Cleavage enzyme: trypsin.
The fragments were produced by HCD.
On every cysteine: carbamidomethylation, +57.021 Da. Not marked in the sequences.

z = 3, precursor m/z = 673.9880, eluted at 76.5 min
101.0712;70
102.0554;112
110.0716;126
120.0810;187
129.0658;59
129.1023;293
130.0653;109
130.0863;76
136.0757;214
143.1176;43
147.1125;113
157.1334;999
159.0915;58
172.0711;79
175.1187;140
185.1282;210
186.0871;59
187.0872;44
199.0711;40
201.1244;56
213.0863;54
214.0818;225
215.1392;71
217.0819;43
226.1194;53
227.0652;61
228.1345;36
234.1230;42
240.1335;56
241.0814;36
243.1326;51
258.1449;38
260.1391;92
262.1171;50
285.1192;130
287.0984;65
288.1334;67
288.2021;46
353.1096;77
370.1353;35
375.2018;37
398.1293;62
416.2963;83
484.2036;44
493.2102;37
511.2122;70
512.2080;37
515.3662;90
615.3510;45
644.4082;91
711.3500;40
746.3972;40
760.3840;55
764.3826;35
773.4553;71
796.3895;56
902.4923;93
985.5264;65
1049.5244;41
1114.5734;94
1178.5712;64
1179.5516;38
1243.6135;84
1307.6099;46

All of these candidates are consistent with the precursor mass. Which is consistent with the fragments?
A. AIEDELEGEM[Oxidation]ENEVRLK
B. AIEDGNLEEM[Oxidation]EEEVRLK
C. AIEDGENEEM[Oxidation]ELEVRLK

B

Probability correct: 99%
Peak annotations: immonium E 102.06; y1-H2O 129.10; y1-NH3 130.09; y1 147.11; a2 157.13; b2 185.13; internal DGN 287.10; y3 416.30; y4 515.37; y5 644.41; y13-CH4SO^2 764.38; y6 773.46; y13^2 796.39; y7 902.49; y8-CH4SO 985.53; y8 1049.52; y9-CH4SO 1114.57; y9 1178.57; y10-CH4SO 1243.61; y10 1307.61